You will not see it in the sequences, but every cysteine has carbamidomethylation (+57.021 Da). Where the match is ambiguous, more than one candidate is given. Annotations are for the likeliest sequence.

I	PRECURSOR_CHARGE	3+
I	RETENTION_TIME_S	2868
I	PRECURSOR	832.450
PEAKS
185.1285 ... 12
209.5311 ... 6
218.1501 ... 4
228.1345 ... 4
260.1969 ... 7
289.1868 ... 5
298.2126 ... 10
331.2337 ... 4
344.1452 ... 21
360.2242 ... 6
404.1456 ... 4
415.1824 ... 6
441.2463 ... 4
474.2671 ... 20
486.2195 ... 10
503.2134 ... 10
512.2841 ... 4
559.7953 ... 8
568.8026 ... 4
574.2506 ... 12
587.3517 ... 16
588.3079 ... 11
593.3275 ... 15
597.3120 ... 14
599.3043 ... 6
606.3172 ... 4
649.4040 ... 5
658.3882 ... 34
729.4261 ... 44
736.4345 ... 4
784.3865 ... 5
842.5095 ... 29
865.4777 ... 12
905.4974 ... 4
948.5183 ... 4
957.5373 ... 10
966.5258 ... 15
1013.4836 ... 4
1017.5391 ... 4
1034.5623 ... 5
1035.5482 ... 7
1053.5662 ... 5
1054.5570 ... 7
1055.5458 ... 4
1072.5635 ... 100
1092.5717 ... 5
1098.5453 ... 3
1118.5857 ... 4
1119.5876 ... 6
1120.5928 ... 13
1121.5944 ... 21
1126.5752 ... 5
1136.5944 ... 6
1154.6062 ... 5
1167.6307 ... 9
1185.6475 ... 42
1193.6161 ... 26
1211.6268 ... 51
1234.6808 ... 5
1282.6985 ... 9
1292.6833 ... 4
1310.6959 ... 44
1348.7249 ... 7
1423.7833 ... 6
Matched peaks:
m/z 1072.56: y11
m/z 1211.63: b12
m/z 1310.70: b13
m/z 729.43: y8
m/z 1185.65: y12
m/z 658.39: y7
m/z 842.51: y9
m/z 1193.62: b12-H2O
m/z 344.15: int(LN[Deamidated]D)
m/z 474.27: y5
m/z 587.35: y6
m/z 593.33: y12^2+
m/z 966.53: b9
m/z 597.31: b12-H2O^2+
m/z 865.48: b8
m/z 185.13: b2
m/z 957.54: y10
m/z 298.21: b3
m/z 1167.63: y12-H2O
m/z 1282.70: a13
m/z 1054.56: y11-H2O
m/z 1035.55: b10-H2O
m/z 360.22: y4
m/z 415.18: int(N[Deamidated]DLA)
m/z 1423.78: b14
m/z 1136.59: b11-H2O
m/z 1053.57: b10
m/z 289.19: y3
m/z 1154.61: b11
m/z 649.40: b6
m/z 218.15: y2
m/z 1055.55: y11-NH3
m/z 606.32: b12^2+
m/z 736.43: b7
m/z 228.13: int(IN)
m/z 948.52: b9-H2O
m/z 568.80: b11-H2O^2+
m/z 1292.68: b13-H2O
Candidate peptides:
- ALIITHSETSTGVLN[Deamidated]DLAAINAAAK (99%)
Modifications: deamidation on N15
Formula: C108H183N29O38
Monoisotopic mass: 2494.3279 Da
Matched intensity: 78%
Bonds covered: 20 of 24
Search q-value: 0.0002
From protein: Soluble hydrogenase 42 kD subunit (sll1559, P74281)
Protein positions: 134-158
Observed mass: 2494.328 Da

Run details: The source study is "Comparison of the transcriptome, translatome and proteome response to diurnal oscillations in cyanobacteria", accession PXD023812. Sample organism: Synechocystis sp. PCC 6803 substr. GT-I. The sample: strain: PCC 6803 substrain GT-I; material: cells; medium: BG-11; setting: turbidostat photobioreactor, artificial day-night light regime, 7% CO2. Digestion enzyme: trypsin. Run on Q Exactive HF, fragmented with HCD.